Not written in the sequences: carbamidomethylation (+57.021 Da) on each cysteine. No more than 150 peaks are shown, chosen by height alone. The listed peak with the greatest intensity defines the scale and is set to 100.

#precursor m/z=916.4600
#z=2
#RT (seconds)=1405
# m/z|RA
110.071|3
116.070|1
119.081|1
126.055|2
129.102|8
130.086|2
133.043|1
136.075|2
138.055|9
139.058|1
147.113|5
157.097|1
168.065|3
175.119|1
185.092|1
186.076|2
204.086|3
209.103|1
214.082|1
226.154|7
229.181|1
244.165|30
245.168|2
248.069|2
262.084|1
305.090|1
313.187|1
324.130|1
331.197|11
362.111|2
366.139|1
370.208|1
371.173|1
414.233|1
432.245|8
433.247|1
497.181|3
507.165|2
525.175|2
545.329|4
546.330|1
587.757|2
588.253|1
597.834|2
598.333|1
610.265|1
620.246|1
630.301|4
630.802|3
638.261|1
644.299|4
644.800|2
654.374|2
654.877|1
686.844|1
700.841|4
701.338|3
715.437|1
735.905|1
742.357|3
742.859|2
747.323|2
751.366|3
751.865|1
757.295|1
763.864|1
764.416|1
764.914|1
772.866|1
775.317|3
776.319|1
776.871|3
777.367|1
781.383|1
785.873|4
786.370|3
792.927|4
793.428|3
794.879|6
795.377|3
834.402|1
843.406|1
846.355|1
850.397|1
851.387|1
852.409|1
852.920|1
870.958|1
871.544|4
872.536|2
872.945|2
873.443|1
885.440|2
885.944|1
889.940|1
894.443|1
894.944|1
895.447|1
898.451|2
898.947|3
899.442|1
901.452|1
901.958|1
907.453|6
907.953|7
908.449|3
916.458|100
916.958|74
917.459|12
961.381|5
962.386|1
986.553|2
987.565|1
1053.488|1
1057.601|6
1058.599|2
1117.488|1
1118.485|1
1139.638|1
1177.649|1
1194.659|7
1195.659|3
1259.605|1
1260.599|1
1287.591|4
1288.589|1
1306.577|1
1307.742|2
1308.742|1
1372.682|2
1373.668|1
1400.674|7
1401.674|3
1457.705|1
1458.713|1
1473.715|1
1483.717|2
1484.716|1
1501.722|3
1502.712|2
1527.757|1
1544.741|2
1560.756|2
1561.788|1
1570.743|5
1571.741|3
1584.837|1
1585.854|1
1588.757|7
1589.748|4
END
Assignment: SCGGYLHADRGIITSPK
Confidence: secure
Alternatives: none found
PTMs: only the fixed ones; Calculated mass: 1830.9047 Da; Precursor error: +0.4 ppm; Bonds covered: 16 of 16; Organism: Homo sapiens; Residues whose order the peaks leave open: none
Fragment annotation: imm(H) at 110.071, y1-H2O at 129.102, y1-NH3 at 130.086, imm(C(cam)) at 133.043, imm(Y) at 136.075, y1 at 147.113, internal-SP-CO at 157.097, internal-SP at 185.092, internal-HA at 209.103, y2-H2O at 226.154, y2 at 244.165, y2 M+1 at 245.168, b2 at 248.069, b3 at 305.090, y3-H2O at 313.187, internal-HAD at 324.130, y3 at 331.197, b4 at 362.111, y4-H2O at 414.233, y4 at 432.245, y4 M+1 at 433.247, a5 at 497.181, b5-H2O at 507.165, b5 at 525.175, y5 at 545.329, y5 M+1 at 546.330, b11^2 at 587.757, b11^2 M+1 at 588.253, y11^2 at 597.834, y11^2 M+1 at 598.333, a6 at 610.265, b6-H2O at 620.246, b6 at 638.261, b12^2 at 644.299, b12^2 M+1 at 644.800, y12^2 at 654.374, y12^2 M+1 at 654.877, b13^2 at 700.841, b13^2 M+1 at 701.338, y7 at 715.437, y13^2 at 735.905, b14-H2O^2 at 742.357, b14-H2O^2 M+1 at 742.859, a7 at 747.323, b14^2 at 751.366, b14^2 M+1 at 751.865, y14^2 at 764.416, y14^2 M+1 at 764.914, b7 at 775.317, b7 M+1 at 776.319, b15-H2O^2 at 785.873, b15-H2O^2 M+1 at 786.370, y15^2 at 792.927, y15^2 M+1 at 793.428, b15^2 at 794.879, b15^2 M+1 at 795.377, b16-H2O^2 at 834.402, b16^2 at 843.406, b8 at 846.355, y16^2 at 872.945, y16^2 M+1 at 873.443, precursor-H2O^2 at 907.453, precursor-H2O^2 M+1 at 907.953, precursor-H2O^2 M+2 at 908.449, precursor^2 at 916.458, precursor^2 M+1 at 916.958, precursor^2 M+2 at 917.459, b9 at 961.381, b9 M+1 at 962.386, y9 at 986.553, y10 at 1057.601, y10 M+1 at 1058.599, b10 at 1117.488, b10 M+1 at 1118.485, y11 at 1194.659, y11 M+1 at 1195.659, b12 at 1287.591, b12 M+1 at 1288.589, y12 at 1307.742, y12 M+1 at 1308.742, a13 at 1372.682, b13 at 1400.674, b13 M+1 at 1401.674, b14-H2O at 1483.717, b14-H2O M+1 at 1484.716, b14 at 1501.722, a15 at 1560.756, b15-H2O at 1570.743, b15-H2O M+1 at 1571.741, y15 at 1584.837, y15 M+1 at 1585.854, b15 at 1588.757, b15 M+1 at 1589.748

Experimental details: The origin of the sample is Homo sapiens. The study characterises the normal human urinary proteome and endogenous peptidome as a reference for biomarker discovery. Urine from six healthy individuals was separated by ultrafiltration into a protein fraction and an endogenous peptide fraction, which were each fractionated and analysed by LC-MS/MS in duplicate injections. Conditions of this sample: material: urine; clinical group: healthy; extract: protein fraction (ultrafiltration retentate, digested); fraction: fraction 7-9; method: LC-MS/MS, Q Exactive. Precursor fragmentation: HCD.